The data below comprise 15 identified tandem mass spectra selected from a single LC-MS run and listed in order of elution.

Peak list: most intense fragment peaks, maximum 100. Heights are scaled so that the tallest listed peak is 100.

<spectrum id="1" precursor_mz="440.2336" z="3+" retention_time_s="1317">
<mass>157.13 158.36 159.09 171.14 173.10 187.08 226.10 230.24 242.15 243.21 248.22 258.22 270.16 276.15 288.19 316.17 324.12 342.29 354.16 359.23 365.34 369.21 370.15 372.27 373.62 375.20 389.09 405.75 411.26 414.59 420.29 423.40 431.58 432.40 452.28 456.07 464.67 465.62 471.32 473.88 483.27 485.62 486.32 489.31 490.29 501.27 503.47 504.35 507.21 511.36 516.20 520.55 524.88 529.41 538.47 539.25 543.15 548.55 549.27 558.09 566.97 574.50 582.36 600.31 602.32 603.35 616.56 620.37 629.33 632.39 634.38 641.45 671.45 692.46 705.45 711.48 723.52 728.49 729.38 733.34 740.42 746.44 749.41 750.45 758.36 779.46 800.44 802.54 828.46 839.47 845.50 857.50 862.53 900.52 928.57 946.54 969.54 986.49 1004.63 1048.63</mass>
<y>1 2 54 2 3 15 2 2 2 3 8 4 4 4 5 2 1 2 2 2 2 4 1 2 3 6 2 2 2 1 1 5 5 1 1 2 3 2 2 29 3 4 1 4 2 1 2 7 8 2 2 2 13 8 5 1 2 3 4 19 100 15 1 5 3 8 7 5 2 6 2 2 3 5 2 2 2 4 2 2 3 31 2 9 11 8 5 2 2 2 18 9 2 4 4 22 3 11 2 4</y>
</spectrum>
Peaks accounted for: 566.97 is y10^2, 159.09 is a2, 746.44 is y6, 473.88 is y8^2, 946.54 is y8, 558.09 is y10-H2O^2, 845.50 is y7, 187.08 is b2, 529.41 is y9-H2O^2, 616.56 is y11^2, 504.35 is y4, 375.20 is y3, 632.39 is y5, 538.47 is y9^2, 423.40 is y7^2, 258.22 is y2-H2O, 276.15 is y2, 928.57 is y8-H2O
Sequence: SVGETVNKEVEK
P(correct): 99%
Precursor error: +1.0 ppm | Explained intensity: 56% | Residues the ladder does not order: E11-K12

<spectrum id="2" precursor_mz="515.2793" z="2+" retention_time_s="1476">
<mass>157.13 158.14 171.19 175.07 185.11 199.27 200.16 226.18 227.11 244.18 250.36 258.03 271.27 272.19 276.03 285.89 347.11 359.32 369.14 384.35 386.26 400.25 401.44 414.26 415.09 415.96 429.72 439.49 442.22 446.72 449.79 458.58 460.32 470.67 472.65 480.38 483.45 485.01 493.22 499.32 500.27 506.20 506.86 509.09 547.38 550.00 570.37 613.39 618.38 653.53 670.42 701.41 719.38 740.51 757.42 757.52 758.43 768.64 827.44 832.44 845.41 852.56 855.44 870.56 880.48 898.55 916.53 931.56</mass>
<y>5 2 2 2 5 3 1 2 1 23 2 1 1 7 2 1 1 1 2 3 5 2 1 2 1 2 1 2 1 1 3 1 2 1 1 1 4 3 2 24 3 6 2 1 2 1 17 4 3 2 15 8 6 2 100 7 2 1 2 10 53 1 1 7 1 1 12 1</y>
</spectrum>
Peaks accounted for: 845.41 is y8, 499.32 is y4, 244.18 is a3, 570.37 is y5, 916.53 is y9, 701.41 is y6, 272.19 is b3, 185.11 is b2, 500.27 is y4 iso1, 384.35 is y3-H2O, 740.51 is y7-H2O, 175.07 is y1
Sequence: LASGMAPVQR
P(correct): 99%
Precursor error: +0.3 ppm | Explained intensity: 40% | Residues the ladder does not order: P7-Q9

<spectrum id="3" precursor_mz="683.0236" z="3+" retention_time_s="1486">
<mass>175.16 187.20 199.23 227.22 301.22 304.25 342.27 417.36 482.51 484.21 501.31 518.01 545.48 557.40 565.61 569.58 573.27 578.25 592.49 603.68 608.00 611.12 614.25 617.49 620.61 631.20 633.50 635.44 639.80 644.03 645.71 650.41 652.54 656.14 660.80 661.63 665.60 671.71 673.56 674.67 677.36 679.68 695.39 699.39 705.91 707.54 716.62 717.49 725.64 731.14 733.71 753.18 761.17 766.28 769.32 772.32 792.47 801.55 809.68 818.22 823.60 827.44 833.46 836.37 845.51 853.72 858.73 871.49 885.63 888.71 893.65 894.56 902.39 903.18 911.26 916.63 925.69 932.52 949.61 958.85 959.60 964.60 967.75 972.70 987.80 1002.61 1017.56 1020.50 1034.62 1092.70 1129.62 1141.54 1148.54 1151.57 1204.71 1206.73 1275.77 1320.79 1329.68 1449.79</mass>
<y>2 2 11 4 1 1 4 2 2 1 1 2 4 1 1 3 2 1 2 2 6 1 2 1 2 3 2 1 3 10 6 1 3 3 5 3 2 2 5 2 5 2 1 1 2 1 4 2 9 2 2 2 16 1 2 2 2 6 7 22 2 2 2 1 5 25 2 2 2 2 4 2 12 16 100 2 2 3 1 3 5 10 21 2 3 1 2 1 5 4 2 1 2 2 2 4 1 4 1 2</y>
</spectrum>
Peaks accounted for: 911.26 is y15^2, 853.72 is y14^2, 818.22 is y13^2, 967.75 is y16^2, 761.17 is y12^2, 902.39 is y15-H2O^2 or y15-NH3^2, 199.23 is a2, 964.60 is y7, 725.64 is y11^2, 801.55 is y6, 673.56 is y5, 1320.79 is y10, 342.27 is b3, 1206.73 is y9, 227.22 is b2, 545.48 is y4, 1092.70 is y8, 1449.79 is y11, 175.16 is y1, 674.67 is y5 iso1
Sequence: LLDANAENNKYQQKLER
P(correct): 99%
Precursor error: -0.2 ppm | Explained intensity: 57% | Residues the ladder does not order: K14-E16

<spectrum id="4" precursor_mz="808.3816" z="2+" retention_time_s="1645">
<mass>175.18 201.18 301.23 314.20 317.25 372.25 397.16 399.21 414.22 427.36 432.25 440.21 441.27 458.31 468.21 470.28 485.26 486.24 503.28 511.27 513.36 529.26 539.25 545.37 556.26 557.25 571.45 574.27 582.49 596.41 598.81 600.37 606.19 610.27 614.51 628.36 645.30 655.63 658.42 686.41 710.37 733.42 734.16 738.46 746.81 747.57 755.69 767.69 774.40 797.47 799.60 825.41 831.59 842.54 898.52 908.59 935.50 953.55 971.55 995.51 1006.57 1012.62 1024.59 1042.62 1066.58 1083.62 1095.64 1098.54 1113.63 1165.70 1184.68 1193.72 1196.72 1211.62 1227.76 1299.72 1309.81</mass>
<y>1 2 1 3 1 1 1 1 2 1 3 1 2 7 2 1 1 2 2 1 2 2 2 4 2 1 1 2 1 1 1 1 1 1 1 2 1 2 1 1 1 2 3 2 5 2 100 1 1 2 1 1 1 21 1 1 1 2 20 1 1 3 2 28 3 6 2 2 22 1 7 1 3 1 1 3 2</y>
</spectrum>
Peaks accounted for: 755.69 is y7, 1042.62 is y10, 1113.63 is y11, 842.54 is y8, 971.55 is y9, 458.31 is y4, 1184.68 is y12, 545.37 is y5, 1299.72 is y13, 432.25 is b4, 486.24 is b5-NH3, 574.27 is b6, 556.26 is b6-H2O, 503.28 is b5, 1095.64 is y11-H2O
Sequence: SDNDAAAESPLSPSVR
P(correct): 99%
Precursor error: +0.1 ppm | Explained intensity: 69% | Residues the ladder does not order: S1-N3, P10-L11, P13-R16

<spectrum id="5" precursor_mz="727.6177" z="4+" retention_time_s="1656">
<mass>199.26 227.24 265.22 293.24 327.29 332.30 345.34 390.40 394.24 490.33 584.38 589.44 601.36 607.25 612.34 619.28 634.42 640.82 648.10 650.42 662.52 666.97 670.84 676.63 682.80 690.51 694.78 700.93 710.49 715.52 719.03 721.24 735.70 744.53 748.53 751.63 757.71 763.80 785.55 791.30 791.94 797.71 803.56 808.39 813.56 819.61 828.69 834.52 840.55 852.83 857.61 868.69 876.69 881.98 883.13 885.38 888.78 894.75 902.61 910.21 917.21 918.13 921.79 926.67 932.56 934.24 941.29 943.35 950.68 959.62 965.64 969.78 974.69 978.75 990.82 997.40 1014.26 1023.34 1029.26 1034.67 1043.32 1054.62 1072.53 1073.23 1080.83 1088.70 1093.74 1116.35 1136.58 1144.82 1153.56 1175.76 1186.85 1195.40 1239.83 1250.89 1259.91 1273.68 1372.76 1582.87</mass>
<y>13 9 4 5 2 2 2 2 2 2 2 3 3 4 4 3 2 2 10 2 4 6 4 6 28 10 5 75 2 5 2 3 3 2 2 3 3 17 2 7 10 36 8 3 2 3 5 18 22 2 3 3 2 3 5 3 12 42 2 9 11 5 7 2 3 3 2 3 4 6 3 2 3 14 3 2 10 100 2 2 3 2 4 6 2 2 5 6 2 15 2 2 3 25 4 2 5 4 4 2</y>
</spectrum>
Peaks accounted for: 1023.34 is y17^2, 700.93 is b18-H2O^3, 894.75 is y23^3, 682.80 is y17^3, 1195.40 is y21^2, 834.52 is y22-H2O^3 or y22-NH3^3, 763.80 is y20^3, 1144.82 is y20^2, 199.26 is a2, 888.78 is y23-H2O^3 or y23-NH3^3, 917.21 is b16^2, 791.94 is y13^2, 1014.26 is y17-H2O^2, 910.21 is y15^2, 227.24 is b2, 1116.35 is y19^2, 670.84 is y11^2, 974.69 is y16^2, 1582.87 is y13
Sequence: LLYETGSVPEHVIEQHREEAEEKGK
P(correct): 99%
Precursor error: +0.2 ppm | Explained intensity: 55% | Residues the ladder does not order: Y3-E4, S7-V8, H11-V12, I13-E14, Q15-H16, R17-K25

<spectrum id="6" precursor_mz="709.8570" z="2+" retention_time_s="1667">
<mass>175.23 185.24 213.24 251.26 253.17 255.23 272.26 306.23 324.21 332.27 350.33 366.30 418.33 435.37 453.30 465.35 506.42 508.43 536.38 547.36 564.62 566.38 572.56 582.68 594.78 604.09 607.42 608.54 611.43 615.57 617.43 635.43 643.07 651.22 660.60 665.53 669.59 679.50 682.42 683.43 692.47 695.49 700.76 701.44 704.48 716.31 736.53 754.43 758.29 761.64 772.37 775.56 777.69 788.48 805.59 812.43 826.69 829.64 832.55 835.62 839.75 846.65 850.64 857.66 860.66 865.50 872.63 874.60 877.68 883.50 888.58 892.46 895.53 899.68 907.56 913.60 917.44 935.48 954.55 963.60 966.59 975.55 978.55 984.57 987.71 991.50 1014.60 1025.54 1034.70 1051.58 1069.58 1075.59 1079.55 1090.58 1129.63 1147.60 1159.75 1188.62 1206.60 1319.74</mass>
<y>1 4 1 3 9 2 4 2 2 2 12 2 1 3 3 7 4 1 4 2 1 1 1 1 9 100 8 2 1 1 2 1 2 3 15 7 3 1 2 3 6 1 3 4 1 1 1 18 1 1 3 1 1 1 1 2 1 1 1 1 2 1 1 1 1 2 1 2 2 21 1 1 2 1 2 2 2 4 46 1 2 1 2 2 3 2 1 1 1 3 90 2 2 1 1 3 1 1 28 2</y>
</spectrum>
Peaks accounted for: 604.09 is y10^2, 1069.58 is y9, 954.55 is y8, 1206.60 is y10, 883.50 is y7, 754.43 is y6, 660.60 is y11^2, 350.33 is b3, 594.78 is y10-H2O^2, 607.42 is y5, 665.53 is b6, 465.35 is b4, 536.38 is b5, 185.24 is a2, 272.26 is y2, 506.42 is y4, 1051.58 is y9-H2O, 435.37 is y3, 1147.60 is b10, 812.43 is b7, 966.59 is b9-H2O, 984.57 is b9, 255.23 is y2-NH3, 1319.74 is y11, 608.54 is y5 iso1
Sequence: VLHDAEFTAYPR
P(correct): 99%
Precursor error: +0.3 ppm | Explained intensity: 75% | Residues the ladder does not order: P11-R12

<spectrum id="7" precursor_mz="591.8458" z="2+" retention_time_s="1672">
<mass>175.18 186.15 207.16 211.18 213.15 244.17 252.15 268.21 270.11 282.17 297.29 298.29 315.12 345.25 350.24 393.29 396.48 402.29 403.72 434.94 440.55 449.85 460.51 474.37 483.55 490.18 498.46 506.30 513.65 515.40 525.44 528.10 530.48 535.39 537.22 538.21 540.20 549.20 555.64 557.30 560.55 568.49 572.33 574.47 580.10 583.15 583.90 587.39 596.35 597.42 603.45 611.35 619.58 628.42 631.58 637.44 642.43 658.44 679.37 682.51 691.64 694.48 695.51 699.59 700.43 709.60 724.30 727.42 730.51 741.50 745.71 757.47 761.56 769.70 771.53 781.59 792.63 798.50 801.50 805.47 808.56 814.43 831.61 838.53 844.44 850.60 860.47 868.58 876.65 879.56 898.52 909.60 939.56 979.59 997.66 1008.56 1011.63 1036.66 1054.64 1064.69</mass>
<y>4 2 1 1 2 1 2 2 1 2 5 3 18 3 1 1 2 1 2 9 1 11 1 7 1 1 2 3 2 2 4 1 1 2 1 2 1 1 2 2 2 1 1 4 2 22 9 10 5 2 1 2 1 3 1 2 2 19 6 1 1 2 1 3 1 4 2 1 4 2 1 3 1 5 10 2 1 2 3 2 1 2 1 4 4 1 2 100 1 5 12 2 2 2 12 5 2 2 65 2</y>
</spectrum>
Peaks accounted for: 868.58 is y8, 1054.64 is y10, 583.15 is p-H2O^2, 658.44 is y6, 315.12 is b3, 997.66 is y9, 771.53 is y7, 587.39 is y5, 434.94 is y8^2, 474.37 is y4, 297.29 is b3-H2O, 1008.56 is b10, 596.35 is b6, 525.44 is b5, 838.53 is b8, 175.18 is y1, 709.60 is b7, 345.25 is y3, 1036.66 is y10-H2O, 909.60 is b9, 597.42 is b6 iso1
Sequence: KGEPLAIEAVR
P(correct): 99%
Precursor error: +0.2 ppm | Explained intensity: 64% | Residues the ladder does not order: none

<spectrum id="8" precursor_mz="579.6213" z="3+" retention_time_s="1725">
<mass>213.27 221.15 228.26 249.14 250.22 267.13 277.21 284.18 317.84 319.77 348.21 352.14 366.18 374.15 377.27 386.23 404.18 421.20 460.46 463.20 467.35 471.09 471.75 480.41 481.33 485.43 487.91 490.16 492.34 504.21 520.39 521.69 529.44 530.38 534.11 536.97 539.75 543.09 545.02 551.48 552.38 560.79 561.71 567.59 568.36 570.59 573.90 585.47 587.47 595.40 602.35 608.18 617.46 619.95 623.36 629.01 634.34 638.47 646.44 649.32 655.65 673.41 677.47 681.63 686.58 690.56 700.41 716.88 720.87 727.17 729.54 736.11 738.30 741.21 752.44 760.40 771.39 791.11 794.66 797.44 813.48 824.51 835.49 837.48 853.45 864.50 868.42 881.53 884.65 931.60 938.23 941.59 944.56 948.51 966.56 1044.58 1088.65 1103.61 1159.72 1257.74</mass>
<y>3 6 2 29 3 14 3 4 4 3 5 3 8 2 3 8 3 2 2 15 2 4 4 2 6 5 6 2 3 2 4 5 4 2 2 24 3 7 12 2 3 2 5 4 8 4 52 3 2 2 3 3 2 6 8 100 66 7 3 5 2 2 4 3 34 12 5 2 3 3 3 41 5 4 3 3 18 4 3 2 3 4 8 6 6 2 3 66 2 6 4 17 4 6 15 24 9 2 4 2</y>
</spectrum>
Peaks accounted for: 629.01 is y11^2, 634.34 is y5, 573.90 is p-H2O^3, 736.11 is y13^2, 686.58 is y12^2, 249.14 is b2-H2O, 536.97 is y14^3, 771.39 is y6, 941.59 is y8, 966.56 is b9, 463.20 is b4-H2O, 267.13 is b2, 545.02 is y9^2, 1088.65 is y9, 386.23 is y6^2, 366.18 is b3, 853.45 is b8, 948.51 is b9-H2O, 348.21 is b3-H2O, 649.32 is b6, 1159.72 is y10, 374.15 is y3, 1103.61 is b10
Sequence: EHVDPAFGLHPYQAR
P(correct): 99%
Precursor error: -0.6 ppm | Explained intensity: 57% | Residues the ladder does not order: P11-Y12, Q13-R15

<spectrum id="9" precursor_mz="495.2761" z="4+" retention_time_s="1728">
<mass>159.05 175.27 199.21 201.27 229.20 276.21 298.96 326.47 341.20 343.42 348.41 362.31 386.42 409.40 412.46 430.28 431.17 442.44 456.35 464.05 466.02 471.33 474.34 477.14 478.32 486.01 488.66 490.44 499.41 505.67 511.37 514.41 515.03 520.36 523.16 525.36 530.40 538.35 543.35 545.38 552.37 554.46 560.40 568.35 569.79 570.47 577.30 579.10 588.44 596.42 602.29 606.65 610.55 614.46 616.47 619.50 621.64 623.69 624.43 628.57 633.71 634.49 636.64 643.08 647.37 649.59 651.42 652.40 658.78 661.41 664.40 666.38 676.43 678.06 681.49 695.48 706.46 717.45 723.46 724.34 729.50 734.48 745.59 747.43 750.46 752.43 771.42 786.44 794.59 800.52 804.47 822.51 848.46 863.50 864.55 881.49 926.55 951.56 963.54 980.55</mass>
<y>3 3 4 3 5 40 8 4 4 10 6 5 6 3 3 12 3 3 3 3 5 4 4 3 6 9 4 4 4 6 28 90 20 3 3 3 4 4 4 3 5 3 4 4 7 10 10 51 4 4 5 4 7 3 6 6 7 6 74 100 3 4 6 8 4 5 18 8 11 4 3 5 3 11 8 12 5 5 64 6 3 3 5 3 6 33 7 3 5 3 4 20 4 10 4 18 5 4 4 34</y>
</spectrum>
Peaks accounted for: 628.57 is y11^2, 514.41 is y9^2, 624.43 is b6, 723.46 is b7, 579.10 is y10^2, 276.21 is y2, 511.37 is b5, 822.51 is b8, 695.48 is a7, 678.06 is y12^2, 343.42 is y9^3, 724.34 is b7 iso1, 706.46 is b7-NH3, 951.56 is b9, 804.47 is b8-H2O, 661.41 is y6, 734.48 is y13^2
Sequence: AARPDLVVEPLRGNVDTR
P(correct): 99%
Precursor error: -0.1 ppm | Explained intensity: 51% | Residues the ladder does not order: A1-D5, P10-R12, G13-D16, T17-R18

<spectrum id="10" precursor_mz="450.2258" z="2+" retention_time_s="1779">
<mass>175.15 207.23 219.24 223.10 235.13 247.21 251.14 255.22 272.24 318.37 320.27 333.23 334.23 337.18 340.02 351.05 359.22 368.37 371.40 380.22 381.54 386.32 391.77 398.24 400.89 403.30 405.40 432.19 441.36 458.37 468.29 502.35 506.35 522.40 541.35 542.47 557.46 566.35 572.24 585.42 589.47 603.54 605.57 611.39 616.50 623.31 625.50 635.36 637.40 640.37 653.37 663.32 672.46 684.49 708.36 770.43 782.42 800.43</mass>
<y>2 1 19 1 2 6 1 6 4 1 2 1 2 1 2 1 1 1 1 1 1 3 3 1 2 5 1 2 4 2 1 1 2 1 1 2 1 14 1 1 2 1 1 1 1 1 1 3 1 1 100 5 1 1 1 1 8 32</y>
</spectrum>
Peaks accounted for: 653.37 is y5, 800.43 is y6, 219.24 is a2, 566.35 is y4, 782.42 is y6-H2O, 247.21 is b2, 255.22 is y2-NH3, 403.30 is y3, 272.24 is y2, 441.36 is p-H2O^2, 386.32 is y3-NH3, 391.77 is y6-H2O^2, 635.36 is y5-H2O, 400.89 is y6^2
Sequence: VFSYMPR
P(correct): 99%
Precursor error: -0.1 ppm | Explained intensity: 77% | Residues the ladder does not order: P6-R7

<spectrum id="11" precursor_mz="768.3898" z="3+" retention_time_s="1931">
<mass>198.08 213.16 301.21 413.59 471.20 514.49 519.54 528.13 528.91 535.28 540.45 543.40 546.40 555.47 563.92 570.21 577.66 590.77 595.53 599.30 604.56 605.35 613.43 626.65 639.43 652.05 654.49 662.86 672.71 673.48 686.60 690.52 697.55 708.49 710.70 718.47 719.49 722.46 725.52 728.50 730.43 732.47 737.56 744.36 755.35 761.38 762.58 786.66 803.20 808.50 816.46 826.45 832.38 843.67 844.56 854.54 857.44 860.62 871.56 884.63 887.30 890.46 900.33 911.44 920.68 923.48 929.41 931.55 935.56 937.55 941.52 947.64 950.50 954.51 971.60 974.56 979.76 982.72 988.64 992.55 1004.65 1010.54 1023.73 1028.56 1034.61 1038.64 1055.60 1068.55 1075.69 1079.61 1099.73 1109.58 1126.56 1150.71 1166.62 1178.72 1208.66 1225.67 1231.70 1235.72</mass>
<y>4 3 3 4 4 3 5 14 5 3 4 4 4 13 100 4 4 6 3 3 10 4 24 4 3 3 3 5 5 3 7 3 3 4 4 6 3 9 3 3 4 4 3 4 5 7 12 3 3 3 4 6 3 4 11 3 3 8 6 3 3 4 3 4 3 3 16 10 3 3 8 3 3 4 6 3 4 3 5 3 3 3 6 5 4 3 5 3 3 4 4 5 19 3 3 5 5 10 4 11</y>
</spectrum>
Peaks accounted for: 929.41 is b18^2, 762.58 is p-H2O^3, 1235.72 is b12, 931.55 is y9, 722.46 is b14^2, 761.38 is y7, 718.47 is b6, 1178.72 is b11, 1079.61 is b10, 974.56 is b9-H2O, 719.49 is b6 iso1, 1068.55 is y10, 992.55 is b9, 935.56 is b8
Sequence: TRYAILGC(+57.02)GSVGHAVAEDLTGR
P(correct): 99%
Precursor error: -0.5 ppm | Explained intensity: 16% | Residues the ladder does not order: T1-L6, G7-C8, A16-D18, L19-R22

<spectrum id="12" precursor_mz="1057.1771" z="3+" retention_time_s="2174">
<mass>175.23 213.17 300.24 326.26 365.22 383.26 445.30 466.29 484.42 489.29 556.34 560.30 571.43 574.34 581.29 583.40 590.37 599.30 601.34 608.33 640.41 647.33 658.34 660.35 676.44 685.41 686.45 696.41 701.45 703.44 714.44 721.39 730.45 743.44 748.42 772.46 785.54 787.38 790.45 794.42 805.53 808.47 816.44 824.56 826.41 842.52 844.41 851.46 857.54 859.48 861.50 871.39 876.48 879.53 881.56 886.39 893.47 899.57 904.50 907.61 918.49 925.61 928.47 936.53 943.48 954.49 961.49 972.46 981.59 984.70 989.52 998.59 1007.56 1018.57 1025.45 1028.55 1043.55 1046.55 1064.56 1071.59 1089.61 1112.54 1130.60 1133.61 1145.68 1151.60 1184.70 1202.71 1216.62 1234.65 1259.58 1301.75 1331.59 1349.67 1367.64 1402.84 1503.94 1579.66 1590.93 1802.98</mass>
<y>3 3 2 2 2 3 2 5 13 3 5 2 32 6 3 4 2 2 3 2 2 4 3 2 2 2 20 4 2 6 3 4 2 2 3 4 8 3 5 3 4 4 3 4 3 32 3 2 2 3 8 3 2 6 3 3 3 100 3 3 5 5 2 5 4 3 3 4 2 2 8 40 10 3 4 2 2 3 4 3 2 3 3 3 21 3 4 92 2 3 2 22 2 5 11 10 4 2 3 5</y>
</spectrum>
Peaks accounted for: 899.57 is y9, 1202.71 is y12, 998.59 is y10, 571.43 is y5, 842.52 is y8, 1301.75 is y13, 1145.68 is y11, 686.45 is y6, 484.42 is y4, 1367.64 is b14, 1402.84 is y14, 1007.56 is b10, 989.52 is b10-H2O, 785.54 is y7, 861.50 is b8-H2O, 703.44 is b6-H2O, 879.53 is b8, 574.34 is b5, 918.49 is b9-H2O, 936.53 is b9, 556.34 is b5-H2O, 1802.98 is y18, 1349.67 is b14-H2O, 808.47 is b7, 721.39 is b6, 1064.56 is b11, 824.56 is y8-H2O, 1503.94 is y15, 881.56 is y9-H2O, 1151.60 is b12, 1046.55 is b11-H2O, 1590.93 is y16, 1234.65 is b13-H2O, 175.23 is y1, 1133.61 is b12-H2O, 326.26 is b3-H2O, 981.59 is y10-NH3, 1579.66 is b16, 445.30 is b4
Sequence: LTETEFSAGAGSTDPDSTTVGFVGGVDSPVIR
P(correct): 99%
Precursor error: -0.1 ppm | Explained intensity: 74% | Residues the ladder does not order: L1-T4, T13-D14, P15-D16, P29-I31

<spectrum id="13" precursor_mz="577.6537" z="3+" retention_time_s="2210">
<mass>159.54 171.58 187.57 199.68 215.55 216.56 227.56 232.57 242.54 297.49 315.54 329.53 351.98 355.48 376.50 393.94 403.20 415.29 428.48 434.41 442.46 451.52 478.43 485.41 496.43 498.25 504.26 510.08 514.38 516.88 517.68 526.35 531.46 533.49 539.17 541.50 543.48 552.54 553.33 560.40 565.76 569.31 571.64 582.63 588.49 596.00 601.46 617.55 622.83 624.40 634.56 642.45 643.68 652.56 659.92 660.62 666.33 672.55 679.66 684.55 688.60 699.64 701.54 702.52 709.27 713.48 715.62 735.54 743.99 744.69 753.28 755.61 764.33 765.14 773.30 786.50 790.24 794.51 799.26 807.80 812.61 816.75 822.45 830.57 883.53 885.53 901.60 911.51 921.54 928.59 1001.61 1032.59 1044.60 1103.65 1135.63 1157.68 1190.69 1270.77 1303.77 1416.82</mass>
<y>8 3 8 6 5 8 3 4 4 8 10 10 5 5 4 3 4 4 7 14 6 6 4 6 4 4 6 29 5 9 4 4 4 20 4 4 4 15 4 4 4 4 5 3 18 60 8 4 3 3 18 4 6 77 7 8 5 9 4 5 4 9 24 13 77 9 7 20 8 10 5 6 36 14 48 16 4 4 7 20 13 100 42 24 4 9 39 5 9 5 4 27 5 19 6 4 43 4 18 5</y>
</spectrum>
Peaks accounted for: 816.75 is y15^2, 652.56 is y12^2, 709.27 is y13^2, 596.00 is y11^2, 773.30 is y14^2, 1190.69 is y11, 901.60 is y8 or b9, 1032.59 is y9, 701.54 is y6, 830.57 is y7 or b8, 1103.65 is y10, 588.49 is y5, 1303.77 is y12, 552.54 is y10^2, 702.52 is y6 iso1, 812.61 is y7-H2O or b8-H2O, 516.88 is y9^2, 428.48 is b4, 514.38 is y4-NH3, 1416.82 is y13, 531.46 is y4, 541.50 is b5
Sequence: VSQLLSAMAELGRVEK
P(correct): 99%
Precursor error: -0.2 ppm | Explained intensity: 52% | Residues the ladder does not order: M8-E10, R13-K16

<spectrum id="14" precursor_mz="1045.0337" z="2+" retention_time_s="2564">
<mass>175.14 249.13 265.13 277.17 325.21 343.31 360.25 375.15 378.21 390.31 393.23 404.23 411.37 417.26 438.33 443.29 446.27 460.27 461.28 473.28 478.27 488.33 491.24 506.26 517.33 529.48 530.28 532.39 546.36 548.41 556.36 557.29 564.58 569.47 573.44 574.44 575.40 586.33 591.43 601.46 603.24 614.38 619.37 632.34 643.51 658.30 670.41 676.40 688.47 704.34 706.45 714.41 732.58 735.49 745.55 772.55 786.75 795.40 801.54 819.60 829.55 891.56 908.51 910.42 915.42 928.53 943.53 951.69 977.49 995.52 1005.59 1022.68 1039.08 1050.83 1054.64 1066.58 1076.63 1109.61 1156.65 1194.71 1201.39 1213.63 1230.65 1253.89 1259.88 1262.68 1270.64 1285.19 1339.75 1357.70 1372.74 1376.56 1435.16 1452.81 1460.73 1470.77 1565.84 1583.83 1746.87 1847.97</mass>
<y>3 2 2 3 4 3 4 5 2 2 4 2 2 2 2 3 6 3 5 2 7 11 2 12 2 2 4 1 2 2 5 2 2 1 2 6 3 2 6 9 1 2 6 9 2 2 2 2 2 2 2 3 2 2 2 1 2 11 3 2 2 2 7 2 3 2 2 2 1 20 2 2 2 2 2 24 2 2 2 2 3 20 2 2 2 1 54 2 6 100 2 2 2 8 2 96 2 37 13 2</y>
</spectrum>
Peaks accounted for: 1357.70 is y13, 1470.77 is y14, 1270.64 is y12, 1583.83 is y15, 1066.58 is y10, 1213.63 is y11, 995.52 is y9, 1746.87 is y16, 506.26 is b5, 795.40 is y7, 488.33 is b5-H2O, 632.34 is y6, 601.46 is b6-H2O, 1452.81 is y14-H2O, 478.27 is a5, 908.51 is y8, 619.37 is b6, 1339.75 is y13-H2O, 446.27 is y4, 591.43 is a6, 375.15 is y3, 325.21 is b4-H2O, 343.31 is b4, 714.41 is b7-H2O, 801.54 is b8-H2O, 175.14 is y1, 732.58 is b7, 614.38 is y6-H2O, 670.41 is y13-H2O^2, 1565.84 is y15-H2O, 1005.59 is b10-H2O
Sequence: LGATYILSGFASLYGEAAER
P(correct): 99%
Precursor error: +0.0 ppm | Explained intensity: 77% | Residues the ladder does not order: L1-T4, G15-E16, A18-E19

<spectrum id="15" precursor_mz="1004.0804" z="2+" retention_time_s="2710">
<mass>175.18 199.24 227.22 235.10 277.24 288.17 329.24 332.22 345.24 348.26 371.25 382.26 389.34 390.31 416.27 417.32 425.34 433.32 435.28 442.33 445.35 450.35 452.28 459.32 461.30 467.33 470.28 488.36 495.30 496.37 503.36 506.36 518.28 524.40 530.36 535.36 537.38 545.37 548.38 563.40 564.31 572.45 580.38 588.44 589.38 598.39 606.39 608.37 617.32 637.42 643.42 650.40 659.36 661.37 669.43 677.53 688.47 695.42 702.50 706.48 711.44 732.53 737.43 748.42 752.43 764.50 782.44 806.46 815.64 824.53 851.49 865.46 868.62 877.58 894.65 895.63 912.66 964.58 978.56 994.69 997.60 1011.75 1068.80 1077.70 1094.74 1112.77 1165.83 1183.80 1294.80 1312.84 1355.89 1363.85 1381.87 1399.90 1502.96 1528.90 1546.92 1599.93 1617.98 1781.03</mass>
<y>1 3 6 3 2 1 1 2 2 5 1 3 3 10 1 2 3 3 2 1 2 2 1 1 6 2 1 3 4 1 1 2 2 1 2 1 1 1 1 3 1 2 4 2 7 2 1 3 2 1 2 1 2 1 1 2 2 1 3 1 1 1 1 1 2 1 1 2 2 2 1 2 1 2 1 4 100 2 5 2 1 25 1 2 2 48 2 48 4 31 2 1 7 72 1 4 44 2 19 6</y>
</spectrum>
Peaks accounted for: 912.66 is y8, 1399.90 is y13, 1183.80 is y11, 1112.77 is y10, 1546.92 is y14, 1312.84 is y12, 1011.75 is y9, 1617.98 is y15, 390.31 is b3, 589.38 is y5, 1381.87 is y13-H2O, 227.22 is b2, 461.30 is b4, 1781.03 is y16, 978.56 is b9-H2O, 1528.90 is y14-H2O, 1294.80 is y12-H2O, 580.38 is a5, 199.24 is a2, 488.36 is y4, 702.50 is y6, 608.37 is b5, 389.34 is y3, 433.32 is a4, 1599.93 is y15-H2O, 506.36 is y9^2, 806.46 is b7-H2O, 1165.83 is y11-H2O, 824.53 is b7, 677.53 is b6-H2O
Sequence: LLYAFSEATVPLLTVITR
P(correct): 99%
Precursor error: +0.5 ppm | Explained intensity: 80% | Residues the ladder does not order: P11-L12, I16-R18

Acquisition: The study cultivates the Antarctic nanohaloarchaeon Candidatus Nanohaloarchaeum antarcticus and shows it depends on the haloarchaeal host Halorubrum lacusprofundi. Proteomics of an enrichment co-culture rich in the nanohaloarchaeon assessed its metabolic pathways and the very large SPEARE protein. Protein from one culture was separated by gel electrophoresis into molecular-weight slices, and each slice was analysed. Recorded for this sample: run type: fraction series; organism: Candidatus Nanohaloarchaeum antarcticus with Halorubrum lacusprofundi (enrichment co-culture); material: cells (whole cell protein extract); extract: SDS-PAGE gel slice, in-gel trypsin digest; fraction: gel slice 52-95 kDa. Proteins were proteolysed with trypsin. Spectra from Orbitrap Fusion Lumos. MS2 resolution: low (0.5 m/z tolerance).